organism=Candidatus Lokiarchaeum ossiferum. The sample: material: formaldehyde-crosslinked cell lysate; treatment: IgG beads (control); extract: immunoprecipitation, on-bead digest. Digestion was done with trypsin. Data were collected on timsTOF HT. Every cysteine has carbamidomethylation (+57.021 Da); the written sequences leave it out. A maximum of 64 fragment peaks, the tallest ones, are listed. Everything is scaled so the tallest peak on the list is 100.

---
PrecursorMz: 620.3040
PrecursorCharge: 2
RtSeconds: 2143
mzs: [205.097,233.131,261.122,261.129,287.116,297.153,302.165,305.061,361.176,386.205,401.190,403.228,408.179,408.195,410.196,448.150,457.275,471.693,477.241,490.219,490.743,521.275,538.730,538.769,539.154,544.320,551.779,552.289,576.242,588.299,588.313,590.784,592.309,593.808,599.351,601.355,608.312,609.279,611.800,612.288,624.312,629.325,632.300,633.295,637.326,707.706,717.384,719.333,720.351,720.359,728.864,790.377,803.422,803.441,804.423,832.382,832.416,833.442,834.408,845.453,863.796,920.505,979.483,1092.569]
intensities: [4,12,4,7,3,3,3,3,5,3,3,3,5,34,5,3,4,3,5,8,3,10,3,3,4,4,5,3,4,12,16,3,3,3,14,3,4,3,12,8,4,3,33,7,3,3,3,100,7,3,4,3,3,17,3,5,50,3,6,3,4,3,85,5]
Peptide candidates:
* M(ox)IFISAAEGER, confident
PTMs: oxidation on M1 | Chemical formula: C53H86N14O18S | Matched intensity: 57% | Backbone bonds with an ion: 5 of 10 | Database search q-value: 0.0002 | From protein: F420-non-reducing hydrogenase iron-sulfur subunit D domain-containing protein (NEF87_004619, A0ABY6I0I7) | Protein's organism: Candidatus Lokiarchaeum | Observed mass: 1238.593 Da
Ion assignments: 233.13 (a2), 261.13 (b2), 408.20 (b3), 521.28 (b4), 608.31 (b5), 632.30 (y6), 719.33 (y7), 832.42 (y8), 979.48 (y9), 1092.57 (y10)